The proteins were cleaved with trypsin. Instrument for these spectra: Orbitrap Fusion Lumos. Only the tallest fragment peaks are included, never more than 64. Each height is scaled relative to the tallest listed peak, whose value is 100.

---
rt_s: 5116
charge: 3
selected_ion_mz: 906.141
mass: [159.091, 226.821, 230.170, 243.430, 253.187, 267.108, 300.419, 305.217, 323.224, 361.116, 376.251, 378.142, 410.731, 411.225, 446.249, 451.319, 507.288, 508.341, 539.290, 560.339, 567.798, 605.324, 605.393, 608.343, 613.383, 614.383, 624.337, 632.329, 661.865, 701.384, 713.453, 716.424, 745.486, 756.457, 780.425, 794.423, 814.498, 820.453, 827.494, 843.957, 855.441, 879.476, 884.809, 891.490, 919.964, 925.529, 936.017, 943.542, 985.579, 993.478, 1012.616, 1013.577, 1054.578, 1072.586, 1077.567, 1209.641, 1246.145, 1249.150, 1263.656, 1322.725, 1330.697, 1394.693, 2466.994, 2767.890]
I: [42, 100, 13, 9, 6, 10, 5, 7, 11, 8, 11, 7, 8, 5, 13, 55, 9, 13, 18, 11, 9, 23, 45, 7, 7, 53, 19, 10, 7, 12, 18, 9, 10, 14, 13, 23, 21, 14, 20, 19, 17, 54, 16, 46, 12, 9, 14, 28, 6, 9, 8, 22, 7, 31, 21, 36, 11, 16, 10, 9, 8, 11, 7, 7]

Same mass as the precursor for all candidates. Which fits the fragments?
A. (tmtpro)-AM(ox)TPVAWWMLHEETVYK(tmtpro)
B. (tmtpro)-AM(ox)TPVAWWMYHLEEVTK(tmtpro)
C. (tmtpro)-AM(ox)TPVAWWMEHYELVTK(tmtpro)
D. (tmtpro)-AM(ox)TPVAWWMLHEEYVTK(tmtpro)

A ((tmtpro)-AM(ox)TPVAWWMLHEETVYK(tmtpro)).

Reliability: 0.99
Peaks accounted for:
159.091	W immonium
267.108	int(HE)
376.251	b1
451.319	y1
560.339	b3-CH4SO
605.324	y7²⁺
614.383	y2
624.337	b3
661.865	y8²⁺
713.453	y3
756.457	b5-CH4SO
814.498	y4
820.453	b5
827.494	b6-CH4SO
884.809	parent-CH4SO³⁺
891.490	b6
925.529	y5-H2O
943.542	y5
993.478	b14-H2O²⁺
1013.577	b7-CH4SO
1054.578	y6-H2O
1072.586	y6
1077.567	b7
1209.641	y7
1263.656	b8
1322.725	y8
1330.697	b9-CH4SO
1394.693	b9